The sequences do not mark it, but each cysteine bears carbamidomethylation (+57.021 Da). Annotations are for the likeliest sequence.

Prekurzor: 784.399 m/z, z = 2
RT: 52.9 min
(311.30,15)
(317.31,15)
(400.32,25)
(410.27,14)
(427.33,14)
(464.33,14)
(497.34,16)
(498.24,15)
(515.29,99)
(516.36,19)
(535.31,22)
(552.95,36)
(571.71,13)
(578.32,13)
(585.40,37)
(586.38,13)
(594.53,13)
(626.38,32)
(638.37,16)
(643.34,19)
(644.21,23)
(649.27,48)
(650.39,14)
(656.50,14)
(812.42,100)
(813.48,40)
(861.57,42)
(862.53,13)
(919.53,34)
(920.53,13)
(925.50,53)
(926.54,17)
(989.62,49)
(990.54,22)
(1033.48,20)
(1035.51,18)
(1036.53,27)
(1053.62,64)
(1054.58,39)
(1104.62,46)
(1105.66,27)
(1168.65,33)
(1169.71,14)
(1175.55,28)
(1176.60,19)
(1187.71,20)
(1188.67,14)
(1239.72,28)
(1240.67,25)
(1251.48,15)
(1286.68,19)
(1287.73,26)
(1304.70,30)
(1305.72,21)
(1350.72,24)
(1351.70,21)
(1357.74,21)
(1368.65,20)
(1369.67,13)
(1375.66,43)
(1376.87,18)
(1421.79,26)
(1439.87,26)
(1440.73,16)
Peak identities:
mz,ion
317.31,y3 +VAK
464.33,y4 +M[Oxidation]
535.31,y5 +A
649.27,y6 +N
812.42,y7 +Y
925.50,y8 +I
1053.62,y9 +Q
1168.65,y10 +D
1239.72,y11 +A
1368.65,y12 +E
1439.87,y13 +A
400.32,b4
515.29,b5 +D
643.34,b6 +Q
919.53,b8 +IY
1033.48,b9 +N
1104.62,b10 +A
552.95,b10++
1350.72,b12 +M[Oxidation]V
1421.79,b13 +A
311.30,b3-H2O
497.34,b5-H2O
626.38,b6-NH3 or b11++
516.36,b5 iso1
650.39,y6 iso1
813.48,y7 iso1
920.53,b8 iso1
926.54,y8 iso1
1054.58,y9 iso1
1105.66,b10 iso1
1169.71,y10 iso1
1240.67,y11 iso1
1369.67,y12 iso1
1440.73,y13 iso1
Sequence: KAEADQIYNAM[Oxidation]VAK
Match confidence: very strong
Modified residues: oxidation on M11
Elemental formula: C67H110N18O23S
Bonds covered: 13 of 13
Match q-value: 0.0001
Protein: Dipeptidyl anminopeptidase (Bd2519, Q6MK90)
Residues: 586-599
Organism: Bdellovibrio bacteriovorus
Precursor neutral mass: 1566.783 Da
Residues the ladder does not order: none

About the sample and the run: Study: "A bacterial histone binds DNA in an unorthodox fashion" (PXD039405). Sample details: organism: Bdellovibrio bacteriovorus; material: cells; extract: sucrose gradient top fraction (soluble cytosolic proteins); method: LTQ Orbitrap Velos, CID, 120 min stepped gradient. The protein sample was treated with trypsin for digestion. Method used for fragmentation: CID. Fragment m/z values are accurate only to about 0.5.